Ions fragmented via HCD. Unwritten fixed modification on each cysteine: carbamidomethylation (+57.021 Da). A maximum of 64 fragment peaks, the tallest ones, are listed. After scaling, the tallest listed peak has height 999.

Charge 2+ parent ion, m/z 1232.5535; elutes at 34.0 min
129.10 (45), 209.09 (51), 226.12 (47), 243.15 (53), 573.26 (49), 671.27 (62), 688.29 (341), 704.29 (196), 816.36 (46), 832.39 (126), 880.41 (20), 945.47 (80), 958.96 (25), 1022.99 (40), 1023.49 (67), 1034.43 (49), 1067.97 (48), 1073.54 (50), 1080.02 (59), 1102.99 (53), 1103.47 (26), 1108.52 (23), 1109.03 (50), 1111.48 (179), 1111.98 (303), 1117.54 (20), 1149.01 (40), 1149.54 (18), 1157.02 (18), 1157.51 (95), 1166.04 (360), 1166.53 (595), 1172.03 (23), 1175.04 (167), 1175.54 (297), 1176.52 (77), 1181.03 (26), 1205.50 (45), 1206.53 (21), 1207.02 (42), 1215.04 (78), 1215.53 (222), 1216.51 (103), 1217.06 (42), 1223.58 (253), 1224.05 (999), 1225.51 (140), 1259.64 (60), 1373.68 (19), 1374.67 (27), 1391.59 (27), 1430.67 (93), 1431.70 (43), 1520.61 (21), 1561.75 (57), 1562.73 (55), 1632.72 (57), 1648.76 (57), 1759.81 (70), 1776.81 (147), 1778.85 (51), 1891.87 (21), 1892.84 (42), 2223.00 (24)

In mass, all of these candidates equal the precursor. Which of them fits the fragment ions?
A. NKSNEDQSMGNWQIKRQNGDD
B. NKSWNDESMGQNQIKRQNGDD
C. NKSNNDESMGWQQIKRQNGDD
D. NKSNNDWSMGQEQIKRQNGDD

Candidate A, NKSNEDQSMGNWQIKRQNGDD.

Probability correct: 99%
Fragment ions: 226.12: b2-NH3; 243.15: b2; 573.26: b5; 671.27: b6-NH3; 688.29: b6; 704.29: y6; 816.36: b7; 832.39: y7; 880.41: y15-NH3++; 945.47: y8; 958.96: b16++; 1022.99: b17++; 1023.49: b17++ isotope; 1034.43: b9; 1067.97: y18++; 1073.54: y9; 1080.02: b18++; 1102.99: y19-NH3++; 1108.52: b19++; 1109.03: b19++ isotope; 1111.48: y19++; 1111.98: y19++ isotope; 1157.02: b20-H2O++; 1157.51: b20-NH3++; 1166.04: b20++; 1166.53: y20-H2O++; 1175.54: y20++; 1205.50: b11; 1224.05: p-NH3++; 1373.68: y11; 1391.59: b12; 1430.67: y12; 1561.75: y13; 1632.72: b14; 1648.76: y14; 1759.81: y15-NH3; 1776.81: y15; 1891.87: y16